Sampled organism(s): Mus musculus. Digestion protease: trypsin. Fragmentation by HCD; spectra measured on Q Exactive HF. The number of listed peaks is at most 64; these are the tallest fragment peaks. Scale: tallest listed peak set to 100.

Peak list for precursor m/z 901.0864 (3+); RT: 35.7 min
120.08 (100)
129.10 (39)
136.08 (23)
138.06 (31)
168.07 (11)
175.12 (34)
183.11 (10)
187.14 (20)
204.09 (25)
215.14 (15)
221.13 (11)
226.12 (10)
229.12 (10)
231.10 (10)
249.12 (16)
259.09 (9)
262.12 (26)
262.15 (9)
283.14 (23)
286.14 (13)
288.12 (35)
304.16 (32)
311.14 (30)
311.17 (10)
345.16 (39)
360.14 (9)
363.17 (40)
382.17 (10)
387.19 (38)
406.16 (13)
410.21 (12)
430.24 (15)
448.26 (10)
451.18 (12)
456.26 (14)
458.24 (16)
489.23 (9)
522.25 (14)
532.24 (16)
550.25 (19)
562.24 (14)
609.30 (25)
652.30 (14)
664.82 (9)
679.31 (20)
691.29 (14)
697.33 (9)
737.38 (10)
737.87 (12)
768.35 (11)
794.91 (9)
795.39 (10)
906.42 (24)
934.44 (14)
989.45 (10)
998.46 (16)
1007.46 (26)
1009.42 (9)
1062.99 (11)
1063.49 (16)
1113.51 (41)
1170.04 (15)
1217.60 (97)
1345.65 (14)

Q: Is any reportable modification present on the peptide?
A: Modifications to report: none.

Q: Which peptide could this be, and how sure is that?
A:
1. GGFTLTEEYDDKQPLTSKEEEER (0.99)

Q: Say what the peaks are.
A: 175.12 y1, 304.16 y2, 562.24 y4, 691.29 y5, 906.42 y7, 1007.46 y8, 1217.60 y10, 609.30 y10^2, 1345.65 y11, 737.38 y12^2, 1062.99 y17^2, 1113.51 y18^2, 1170.04 y19^2, 262.12 b3, 363.17 b4, 989.45 y8-H2O, 664.82 y11-NH3^2, 345.16 b4-H2O, 458.24 b5-H2O, 187.14 int TL-CO, 215.14 int TL, 221.13 int FT-CO, 226.12 int QP, 231.10 int TE, 249.12 int FT, 259.09 int EE, 360.14 int TEE, 387.19 int KEE, 120.08 immonium F, 136.08 immonium Y, 737.87 y12^2 13C, 1063.49 y17^2 13C

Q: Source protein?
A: J domain-containing protein (Slc8a1, Q8BXB3), residues 528 to 550.

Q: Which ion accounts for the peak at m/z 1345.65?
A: The ion observed at m/z 1345.65 is y11. It represents the last 11 residues (QPLTSKEEEER), charge 1+.

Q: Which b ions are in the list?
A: b3 and b4.

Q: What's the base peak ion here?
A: m/z 120.08 is labelled immonium F, which refers to the immonium ion of phenylalanine.